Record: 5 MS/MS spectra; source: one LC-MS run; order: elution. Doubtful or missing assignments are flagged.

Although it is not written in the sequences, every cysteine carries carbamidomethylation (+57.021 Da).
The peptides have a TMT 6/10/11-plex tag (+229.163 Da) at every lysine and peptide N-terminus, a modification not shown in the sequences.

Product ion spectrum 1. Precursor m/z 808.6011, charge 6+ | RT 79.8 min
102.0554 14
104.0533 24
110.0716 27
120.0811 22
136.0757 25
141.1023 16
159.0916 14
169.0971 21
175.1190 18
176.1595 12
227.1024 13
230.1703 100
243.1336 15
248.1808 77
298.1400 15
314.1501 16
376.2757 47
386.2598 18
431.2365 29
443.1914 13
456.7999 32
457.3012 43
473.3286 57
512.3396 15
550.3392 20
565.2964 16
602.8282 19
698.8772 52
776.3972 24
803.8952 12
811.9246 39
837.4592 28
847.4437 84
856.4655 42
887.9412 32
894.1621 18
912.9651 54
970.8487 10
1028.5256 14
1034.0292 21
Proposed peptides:
#1 ARVHVSEEGAEPEAMLEVLGPKPALPAGTEDTAKEDAANR as its M+3 isotope (90%)
Molecular formula: C200[13C]12H347N54[15N]3O69S | Bond coverage: 9 of 39 | Precursor neutral mass: 4845.563 Da (M+3 peak)
Annotation:
* 102.0554 = imm E
* 104.0533 = imm M
* 110.0716 = imm H
* 175.1190 = y1
* 230.1703 = tag ion
* 298.1400 = int(AEP)
* 431.2365 = y4
* 512.3396 = int(GPK)
* 602.8282 = y9++
* 803.8952 = y13++
* 837.4592 = y20+++
* 856.4655 = y21+++
* 887.9412 = y15++
* 894.1621 = y22+++
* 1028.5256 = y18++

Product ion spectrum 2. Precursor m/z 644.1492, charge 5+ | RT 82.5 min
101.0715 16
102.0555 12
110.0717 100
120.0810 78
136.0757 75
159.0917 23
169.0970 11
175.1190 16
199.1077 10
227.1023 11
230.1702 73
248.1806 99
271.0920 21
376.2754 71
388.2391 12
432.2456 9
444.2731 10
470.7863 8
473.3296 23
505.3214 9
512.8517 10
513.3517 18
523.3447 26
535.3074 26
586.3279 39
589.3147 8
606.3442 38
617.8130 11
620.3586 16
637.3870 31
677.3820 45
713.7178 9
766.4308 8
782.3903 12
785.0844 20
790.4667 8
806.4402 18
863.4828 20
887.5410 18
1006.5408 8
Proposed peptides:
#1 GTFAALSELHCDKLHVDPENFK as its M+1 isotope (99%)
Molecular formula: C136[13C]12H230N33[15N]3O41S | Bond coverage: 12 of 21 | Precursor neutral mass: 3215.710 Da (M+1 peak)
Annotation:
* 102.0555 = imm E
* 110.0717 = imm H
* 120.0810 = imm F
* 199.1077 = int(PE-CO)
* 227.1023 = int(PE)
* 230.1702 = tag ion
* 376.2754 = y1
* 388.2391 = b2
* 432.2456 = y5++
* 523.3447 = y2
* 535.3074 = b3
* 606.3442 = b4
* 620.3586 = y3-NH3
* 637.3870 = y3
* 677.3820 = b5
* 713.7178 = b15+++
* 766.4308 = y4
* 785.0844 = b17+++
* 790.4667 = b6
* 863.4828 = y5
* 1006.5408 = b8

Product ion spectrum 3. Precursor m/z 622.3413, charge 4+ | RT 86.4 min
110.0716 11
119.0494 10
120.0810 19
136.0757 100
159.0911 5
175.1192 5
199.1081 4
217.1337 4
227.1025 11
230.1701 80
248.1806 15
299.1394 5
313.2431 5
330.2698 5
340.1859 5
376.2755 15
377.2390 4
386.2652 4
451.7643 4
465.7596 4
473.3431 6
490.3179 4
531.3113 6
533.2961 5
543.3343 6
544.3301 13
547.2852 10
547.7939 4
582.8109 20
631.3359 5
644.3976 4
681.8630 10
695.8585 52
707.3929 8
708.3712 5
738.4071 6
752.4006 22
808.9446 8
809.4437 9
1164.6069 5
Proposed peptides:
#1 RHPYFYAPELLYYAN[-17.0265]K (25%)
Precursor neutral mass: 2485.336 Da
Annotation:
* 110.0716 = imm H
* 120.0810 = imm F
* 136.0757 = imm Y
* 199.1081 = int(PE-CO)
* 227.1025 = int(PE)
* 230.1701 = tag ion
* 340.1859 = int(PEL)
* 376.2755 = y1
* 386.2652 = b1
* 465.7596 = b5++
* 544.3301 = y3
* 547.2852 = b6++
* 582.8109 = b7++
* 631.3359 = b8++
* 695.8585 = b9++
* 707.3929 = y4
* 752.4006 = b10++
* 808.9446 = b11++
* 809.4437 = b11++ isotope
* 1164.6069 = b7

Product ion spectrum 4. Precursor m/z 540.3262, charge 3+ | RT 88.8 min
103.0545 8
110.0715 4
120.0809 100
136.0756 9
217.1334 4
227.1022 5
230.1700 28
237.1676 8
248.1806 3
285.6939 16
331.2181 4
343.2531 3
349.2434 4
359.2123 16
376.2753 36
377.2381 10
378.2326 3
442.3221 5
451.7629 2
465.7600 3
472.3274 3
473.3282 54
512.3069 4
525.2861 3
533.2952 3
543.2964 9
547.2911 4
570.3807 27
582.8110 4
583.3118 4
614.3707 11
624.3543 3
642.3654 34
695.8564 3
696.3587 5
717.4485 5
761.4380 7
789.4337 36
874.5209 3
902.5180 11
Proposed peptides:
#1 EPSVFIFPPK (99%)
Molecular formula: C74[13C]8H125N13[15N]2O18 | Bond coverage: 8 of 9 | Precursor neutral mass: 1617.957 Da
Annotation:
* 120.0809 = imm F
* 230.1700 = tag ion
* 237.1676 = y2++
* 285.6939 = y3++
* 331.2181 = a1
* 359.2123 = b1
* 376.2753 = y1
* 473.3282 = y2
* 525.2861 = b3-H2O
* 543.2964 = b3
* 570.3807 = y3
* 614.3707 = a4
* 624.3543 = b4-H2O
* 642.3654 = b4
* 717.4485 = y4
* 761.4380 = a5
* 789.4337 = b5
* 874.5209 = a6
* 902.5180 = b6

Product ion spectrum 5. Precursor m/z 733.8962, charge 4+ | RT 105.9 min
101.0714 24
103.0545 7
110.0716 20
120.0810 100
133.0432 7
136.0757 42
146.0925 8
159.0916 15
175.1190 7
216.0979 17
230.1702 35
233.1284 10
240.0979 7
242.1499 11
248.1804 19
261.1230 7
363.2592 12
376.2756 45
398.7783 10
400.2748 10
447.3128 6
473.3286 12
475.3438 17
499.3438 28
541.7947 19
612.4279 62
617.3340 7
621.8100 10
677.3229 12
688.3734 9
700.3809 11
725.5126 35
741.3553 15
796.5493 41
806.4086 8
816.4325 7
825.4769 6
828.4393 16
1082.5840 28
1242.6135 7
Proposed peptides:
#1 GLVLIAFSQYLQQCPFDE[-18.0106]HVK (50%)
#2 GLVLIAFSQYLQQCPFD[-18.0106]EHVK (40%)
The doubt is over which residue is modified.
Precursor neutral mass: 2931.556 Da
Annotation for the leading candidate:
* 101.0714 = imm Q
* 110.0716 = imm H
* 120.0810 = imm F
* 133.0432 = imm C(cam)
* 136.0757 = imm Y
* 216.0979 = int(SQ)
* 230.1702 = tag ion
* 242.1499 = int(LQ)
* 376.2756 = y1
* 400.2748 = b2
* 475.3438 = y2
* 499.3438 = b3
* 541.7947 = y7++
* 612.4279 = b4
* 621.8100 = y8++
* 677.3229 = y9-NH3++
* 725.5126 = b5
* 741.3553 = y10-NH3++
* 796.5493 = b6
* 806.4086 = y11++
* 1082.5840 = y7
* 1242.6135 = y8

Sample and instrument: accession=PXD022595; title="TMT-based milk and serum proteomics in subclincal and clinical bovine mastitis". Species sampled: Bos taurus. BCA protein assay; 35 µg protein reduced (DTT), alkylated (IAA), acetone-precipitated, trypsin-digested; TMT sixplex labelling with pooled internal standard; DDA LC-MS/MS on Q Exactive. Protease for the digest: trypsin. The mass spectrometer used for acquisition was Q Exactive.